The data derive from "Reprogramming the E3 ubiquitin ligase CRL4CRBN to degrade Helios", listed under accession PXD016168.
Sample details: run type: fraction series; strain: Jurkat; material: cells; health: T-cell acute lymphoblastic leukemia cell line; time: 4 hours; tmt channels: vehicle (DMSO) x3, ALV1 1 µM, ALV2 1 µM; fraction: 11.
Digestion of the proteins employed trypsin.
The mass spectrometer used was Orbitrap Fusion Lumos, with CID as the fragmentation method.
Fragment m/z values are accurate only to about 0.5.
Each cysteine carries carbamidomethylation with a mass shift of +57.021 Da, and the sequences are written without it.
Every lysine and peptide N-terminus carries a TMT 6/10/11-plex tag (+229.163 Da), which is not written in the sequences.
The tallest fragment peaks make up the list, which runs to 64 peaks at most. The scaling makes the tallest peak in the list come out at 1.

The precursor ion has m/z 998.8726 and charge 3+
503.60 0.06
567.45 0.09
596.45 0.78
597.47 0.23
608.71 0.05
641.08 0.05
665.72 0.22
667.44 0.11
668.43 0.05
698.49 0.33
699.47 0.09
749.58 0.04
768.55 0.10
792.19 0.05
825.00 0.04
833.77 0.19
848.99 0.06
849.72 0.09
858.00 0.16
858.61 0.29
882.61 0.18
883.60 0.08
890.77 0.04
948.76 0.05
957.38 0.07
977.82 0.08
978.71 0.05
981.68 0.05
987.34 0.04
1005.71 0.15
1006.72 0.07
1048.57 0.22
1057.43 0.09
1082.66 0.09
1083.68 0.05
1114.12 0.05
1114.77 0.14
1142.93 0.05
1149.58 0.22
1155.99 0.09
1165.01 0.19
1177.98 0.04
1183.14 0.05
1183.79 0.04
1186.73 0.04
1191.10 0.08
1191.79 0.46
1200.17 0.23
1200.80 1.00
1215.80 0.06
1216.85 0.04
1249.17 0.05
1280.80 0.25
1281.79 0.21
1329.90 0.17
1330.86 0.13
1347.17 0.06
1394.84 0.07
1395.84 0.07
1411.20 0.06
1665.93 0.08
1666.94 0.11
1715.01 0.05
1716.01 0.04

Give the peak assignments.
  596.45 y5
  667.44 y6
  768.55 y7
  882.61 y8
  1082.66 y10
  1183.79 y11
  1280.80 y12
  641.08 y12++
  1394.84 y13
  1665.93 y16
  833.77 y16++
  890.77 y17++
  1149.58 y22++
  567.45 b3
  698.49 b4
  1005.71 b7
  503.60 b7++
  1215.80 b9
  1329.90 b10
  665.72 b10++
  1715.01 b14
  858.00 b14++
  957.38 b16++
  1057.43 b18++
  1114.12 b19++
  1165.01 b20++
  1200.17 b21++
  792.19 b13-H2O++
  1155.99 b20-H2O++
  597.47 y5 M+1
  668.43 y6 M+1
  699.47 b4 M+1
  883.60 y8 M+1
  1006.72 b7 M+1
  1083.68 y10 M+1
  1216.85 b9 M+1
  1281.79 y12 M+1
  1330.86 b10 M+1
  1395.84 y13 M+1
  1716.01 b14 M+1

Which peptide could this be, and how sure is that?
LSHMPPLPLNPSSNPTSLNTAPPVQR (confident)

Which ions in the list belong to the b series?
b3, b4, b7, b9, b10, b14, b16, b18, b19, b20 and b21.